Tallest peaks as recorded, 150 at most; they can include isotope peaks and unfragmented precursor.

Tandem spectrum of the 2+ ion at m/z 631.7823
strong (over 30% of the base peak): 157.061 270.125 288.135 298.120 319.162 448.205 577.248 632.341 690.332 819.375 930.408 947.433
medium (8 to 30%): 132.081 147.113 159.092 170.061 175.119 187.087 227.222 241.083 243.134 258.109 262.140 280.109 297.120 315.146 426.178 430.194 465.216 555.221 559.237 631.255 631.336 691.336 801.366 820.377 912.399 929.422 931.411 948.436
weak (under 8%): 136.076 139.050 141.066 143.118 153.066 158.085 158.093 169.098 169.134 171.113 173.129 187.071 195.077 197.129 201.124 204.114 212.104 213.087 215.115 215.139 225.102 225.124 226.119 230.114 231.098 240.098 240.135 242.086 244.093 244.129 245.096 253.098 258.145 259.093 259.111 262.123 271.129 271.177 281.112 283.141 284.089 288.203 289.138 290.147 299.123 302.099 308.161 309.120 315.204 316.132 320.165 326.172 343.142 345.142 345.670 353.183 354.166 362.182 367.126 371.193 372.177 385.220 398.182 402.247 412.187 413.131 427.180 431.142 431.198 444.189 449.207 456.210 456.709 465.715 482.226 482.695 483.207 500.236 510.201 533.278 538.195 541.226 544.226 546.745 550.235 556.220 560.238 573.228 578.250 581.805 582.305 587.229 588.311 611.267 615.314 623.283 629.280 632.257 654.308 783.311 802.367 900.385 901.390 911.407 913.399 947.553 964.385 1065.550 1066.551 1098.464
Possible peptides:
- EWQEIEEGDK, probability 99%
Precursor error: +3.0 ppm; Intensity explained: 61%; Backbone bonds with an ion: 8 of 9; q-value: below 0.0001; From protein: 26S proteasome non-ATPase regulatory subunit 2 (psmd2, Q6PHK7); Location: 159-168; Order not shown by the fragments: E1-W2
Ions assigned: {"819.375": "y7", "577.248": "y5", "298.120": "b2-H2O", "930.408": "y8-NH3", "690.332": "y6", "288.135": "a2", "448.205": "y4", "319.162": "y3", "947.433": "y8", "426.178": "b3-H2O", "258.109": "QE internal", "559.237": "y5-H2O", "147.113": "y1", "465.216": "y8-H2O^2", "801.366": "y7-H2O", "241.083": "EE-H2O internal", "159.092": "W immonium", "430.194": "y4-H2O", "820.377": "y7 M+1", "931.411": "y8-NH3 M+1", "929.422": "y8-H2O", "555.221": "b4-H2O", "315.146": "WQ internal", "262.140": "y2", "691.336": "y6 M+1", "948.436": "y8 M+1", "243.134": "EI internal", "354.166": "EIE-H2O internal", "465.715": "y8-H2O^2 M+1", "316.132": "b2", "578.250": "y5 M+1", "259.093": "EE internal", "802.367": "y7-H2O M+1", "215.139": "EI-CO internal", "449.207": "y4 M+1", "240.098": "QE-H2O internal", "299.123": "b2-H2O M+1", "372.177": "EIE internal", "431.142": "EEGD internal", "230.114": "QE-CO internal", "444.189": "b3", "560.238": "y5-H2O M+1", "371.193": "QEI internal", "353.183": "QEI-H2O internal", "427.180": "b3-H2O M+1", "289.138": "a2 M+1", "345.670": "y6^2", "320.165": "y3 M+1", "573.228": "b4", "284.089": "EGD-H2O internal", "302.099": "EGD internal", "187.071": "EG internal", "556.220": "b4-H2O M+1", "500.236": "QEIE internal", "225.124": "EI-H2O internal", "259.111": "QE internal M+1", "242.086": "EE-H2O internal M+1", "231.098": "EE-CO internal", "244.129": "y2-H2O", "431.198": "y4-H2O M+1"}

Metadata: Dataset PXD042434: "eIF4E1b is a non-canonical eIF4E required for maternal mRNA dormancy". Source species: Danio rerio. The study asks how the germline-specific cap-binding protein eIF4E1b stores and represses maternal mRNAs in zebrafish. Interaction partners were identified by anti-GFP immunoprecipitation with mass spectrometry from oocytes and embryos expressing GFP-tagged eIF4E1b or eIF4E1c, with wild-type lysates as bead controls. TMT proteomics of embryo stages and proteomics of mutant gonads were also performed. Protease for the digest: trypsin. Fragmentation used: HCD.